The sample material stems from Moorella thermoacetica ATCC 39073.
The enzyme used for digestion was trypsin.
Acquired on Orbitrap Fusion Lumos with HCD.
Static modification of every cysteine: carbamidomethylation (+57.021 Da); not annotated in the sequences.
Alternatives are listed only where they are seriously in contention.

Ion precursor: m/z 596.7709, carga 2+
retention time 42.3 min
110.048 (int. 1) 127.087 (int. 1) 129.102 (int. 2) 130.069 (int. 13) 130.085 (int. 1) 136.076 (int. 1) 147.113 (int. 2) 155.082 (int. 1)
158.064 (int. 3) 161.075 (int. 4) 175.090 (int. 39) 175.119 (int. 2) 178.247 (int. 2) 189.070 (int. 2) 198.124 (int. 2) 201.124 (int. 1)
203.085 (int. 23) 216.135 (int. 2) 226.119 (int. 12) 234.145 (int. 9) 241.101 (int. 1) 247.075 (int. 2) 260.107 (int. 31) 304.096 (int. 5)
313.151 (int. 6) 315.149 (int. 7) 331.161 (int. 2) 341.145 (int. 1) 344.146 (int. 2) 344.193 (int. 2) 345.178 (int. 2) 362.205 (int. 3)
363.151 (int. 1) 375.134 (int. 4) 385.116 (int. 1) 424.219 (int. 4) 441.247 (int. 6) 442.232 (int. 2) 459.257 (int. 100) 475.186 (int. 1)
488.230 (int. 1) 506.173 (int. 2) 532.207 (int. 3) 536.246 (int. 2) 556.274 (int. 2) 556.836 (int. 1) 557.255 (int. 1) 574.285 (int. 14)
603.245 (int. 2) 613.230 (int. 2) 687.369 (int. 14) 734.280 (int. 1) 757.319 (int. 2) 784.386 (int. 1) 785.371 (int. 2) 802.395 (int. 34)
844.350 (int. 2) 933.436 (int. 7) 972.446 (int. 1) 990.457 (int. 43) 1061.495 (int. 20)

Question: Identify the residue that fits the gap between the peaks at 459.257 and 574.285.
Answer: The peaks are 115.028 apart, matching aspartate (D) with residue mass 115.027.

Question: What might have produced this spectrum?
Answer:
1) MAGMDLDPQSK, probability 99%

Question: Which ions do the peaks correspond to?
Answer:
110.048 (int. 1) [?] 127.087 (int. 1) [?] 129.102 (int. 2) [y1-H2O+] 130.069 (int. 13) [?] 130.085 (int. 1) [y1-NH3+] 136.076 (int. 1) [?] 147.113 (int. 2) [y1+] 155.082 (int. 1) [?]
158.064 (int. 3) [?] 161.075 (int. 4) [GM-CO internal] 175.090 (int. 39) [a2+] 175.119 (int. 2) [?] 178.247 (int. 2) [?] 189.070 (int. 2) [GM internal] 198.124 (int. 2) [PQ-CO internal] 201.124 (int. 1) [?]
203.085 (int. 23) [b2+] 216.135 (int. 2) [y2-H2O+] 226.119 (int. 12) [PQ internal] 234.145 (int. 9) [y2+] 241.101 (int. 1) [?] 247.075 (int. 2) [MD internal] 260.107 (int. 31) [b3+] 304.096 (int. 5) [GMD internal]
313.151 (int. 6) [PQS internal] 315.149 (int. 7) [?] 331.161 (int. 2) [?] 341.145 (int. 1) [DPQ internal] 344.146 (int. 2) [DLD internal] 344.193 (int. 2) [y3-H2O+] 345.178 (int. 2) [y3-NH3+] 362.205 (int. 3) [y3+]
363.151 (int. 1) [?] 375.134 (int. 4) [AGMD internal] 385.116 (int. 1) [?] 424.219 (int. 4) [?] 441.247 (int. 6) [y4-H2O+] 442.232 (int. 2) [y4-NH3+] 459.257 (int. 100) [y4+] 475.186 (int. 1) [MDLD internal]
488.230 (int. 1) [?] 506.173 (int. 2) [b5+] 532.207 (int. 3) [?] 536.246 (int. 2) [?] 556.274 (int. 2) [y5-H2O+] 556.836 (int. 1) [?] 557.255 (int. 1) [y5-NH3+] 574.285 (int. 14) [y5+]
603.245 (int. 2) [?] 613.230 (int. 2) [?] 687.369 (int. 14) [y6+] 734.280 (int. 1) [b7+] 757.319 (int. 2) [?] 784.386 (int. 1) [y7-H2O+] 785.371 (int. 2) [y7-NH3+] 802.395 (int. 34) [y7+]
844.350 (int. 2) [?] 933.436 (int. 7) [y8+] 972.446 (int. 1) [y9-H2O+] 990.457 (int. 43) [y9+] 1061.495 (int. 20) [y10+]

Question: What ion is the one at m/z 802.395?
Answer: The peak at m/z 802.395 belongs to y7+, i.e. the last 7 residues (DLDPQSK), charge 1+.